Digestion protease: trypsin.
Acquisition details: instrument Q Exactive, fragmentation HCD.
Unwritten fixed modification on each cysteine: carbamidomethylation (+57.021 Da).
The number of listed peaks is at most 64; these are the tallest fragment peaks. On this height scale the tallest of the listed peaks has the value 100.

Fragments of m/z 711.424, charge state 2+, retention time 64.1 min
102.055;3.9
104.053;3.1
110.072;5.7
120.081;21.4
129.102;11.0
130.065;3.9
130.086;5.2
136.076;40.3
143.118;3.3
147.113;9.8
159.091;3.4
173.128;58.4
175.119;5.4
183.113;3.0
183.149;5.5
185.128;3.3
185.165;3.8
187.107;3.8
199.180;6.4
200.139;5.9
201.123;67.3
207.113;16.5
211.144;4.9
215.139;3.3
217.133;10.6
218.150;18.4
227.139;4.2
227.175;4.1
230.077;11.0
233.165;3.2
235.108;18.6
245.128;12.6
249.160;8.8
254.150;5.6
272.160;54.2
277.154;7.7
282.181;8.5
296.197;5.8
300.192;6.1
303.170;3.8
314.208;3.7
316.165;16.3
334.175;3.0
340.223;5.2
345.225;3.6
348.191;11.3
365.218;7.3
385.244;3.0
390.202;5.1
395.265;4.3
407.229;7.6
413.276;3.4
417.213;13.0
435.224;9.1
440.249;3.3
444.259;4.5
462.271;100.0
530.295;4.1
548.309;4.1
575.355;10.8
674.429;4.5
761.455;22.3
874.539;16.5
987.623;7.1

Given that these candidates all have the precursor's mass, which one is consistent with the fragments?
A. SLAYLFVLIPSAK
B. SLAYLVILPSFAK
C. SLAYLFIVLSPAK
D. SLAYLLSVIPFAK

SLAYLLSVIPFAK, listed as D. Matched fragment ions of the b and y series: 8 for A, 9 for B, 8 for C and 13 for D.

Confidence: 99%
Peak assignments:
462.271: y4
201.123: b2
173.128: a2
272.160: b3
136.076: immonium Y
761.455: y7
120.081: immonium F
235.108: int AY
218.150: y2
207.113: int AY-28
874.539: y8
316.165: int PFA
417.213: b4-18
245.128: int PF
348.191: y3-17
129.102: y1-18
575.355: y5
217.133: int PF-28
147.113: y1
435.224: b4
249.160: int YL-28
282.181: int LSV-18
277.154: int YL
407.229: a4
365.218: y3
987.623: y9
199.180: int LL-28
300.192: int LSV
200.139: y2-18
296.197: int LLS-18
254.150: b3-18
183.149: int IP-28
130.086: y1-17
211.144: int IP
444.259: y4-18
674.429: y6
227.175: int LL
530.295: b5-18
548.309: b5
187.107: int SV
314.208: int LLS
413.276: int LLSV
185.128: int LA
183.113: b2-18